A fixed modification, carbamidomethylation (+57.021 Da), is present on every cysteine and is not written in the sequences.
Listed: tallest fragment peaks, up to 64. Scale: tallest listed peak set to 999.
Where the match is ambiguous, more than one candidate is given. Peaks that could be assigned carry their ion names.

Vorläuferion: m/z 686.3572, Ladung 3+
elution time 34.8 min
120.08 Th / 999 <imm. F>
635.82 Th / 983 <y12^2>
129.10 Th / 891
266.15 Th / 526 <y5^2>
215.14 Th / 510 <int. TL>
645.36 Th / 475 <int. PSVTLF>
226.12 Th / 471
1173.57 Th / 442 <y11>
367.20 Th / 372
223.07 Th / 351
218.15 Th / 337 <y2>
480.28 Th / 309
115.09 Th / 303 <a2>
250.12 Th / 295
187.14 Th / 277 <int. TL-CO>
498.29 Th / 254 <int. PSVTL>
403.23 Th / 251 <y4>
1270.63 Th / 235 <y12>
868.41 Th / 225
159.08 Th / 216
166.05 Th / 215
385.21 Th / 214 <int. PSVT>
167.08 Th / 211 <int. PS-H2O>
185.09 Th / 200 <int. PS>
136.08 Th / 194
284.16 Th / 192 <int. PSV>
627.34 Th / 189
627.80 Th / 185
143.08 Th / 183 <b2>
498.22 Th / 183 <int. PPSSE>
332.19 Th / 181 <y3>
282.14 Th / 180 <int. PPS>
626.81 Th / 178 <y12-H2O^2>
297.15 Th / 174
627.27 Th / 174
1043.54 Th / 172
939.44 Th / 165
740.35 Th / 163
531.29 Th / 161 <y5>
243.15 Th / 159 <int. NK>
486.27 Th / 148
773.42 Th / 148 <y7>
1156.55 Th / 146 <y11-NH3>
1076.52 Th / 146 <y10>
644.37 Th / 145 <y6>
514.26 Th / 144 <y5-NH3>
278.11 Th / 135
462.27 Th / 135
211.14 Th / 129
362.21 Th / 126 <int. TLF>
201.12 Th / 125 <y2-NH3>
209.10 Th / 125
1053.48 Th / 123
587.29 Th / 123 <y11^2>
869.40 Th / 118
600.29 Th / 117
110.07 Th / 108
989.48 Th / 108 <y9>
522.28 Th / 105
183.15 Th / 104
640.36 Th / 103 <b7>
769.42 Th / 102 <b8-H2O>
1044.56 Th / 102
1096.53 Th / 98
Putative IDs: {"AAPSVTLFPPSSEELQANKA": 0.99}
Modifications: none | Theoretical neutral mass: 2056.0477 Da | Mass error: +1.0 ppm | Share of listed intensity explained: 59% | Cleavages seen: 12 of 19 | Observed mass: 2056.050 Da | Order taken from the database: P3-L7, S12-E13, K19-A20

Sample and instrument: Sample organism: Homo sapiens. Recorded for this sample: material: urine; clinical group: healthy; extract: protein fraction (ultrafiltration retentate, digested); fraction: fraction 3-5; method: LC-MS/MS, Q Exactive. Fragmentation mode: HCD.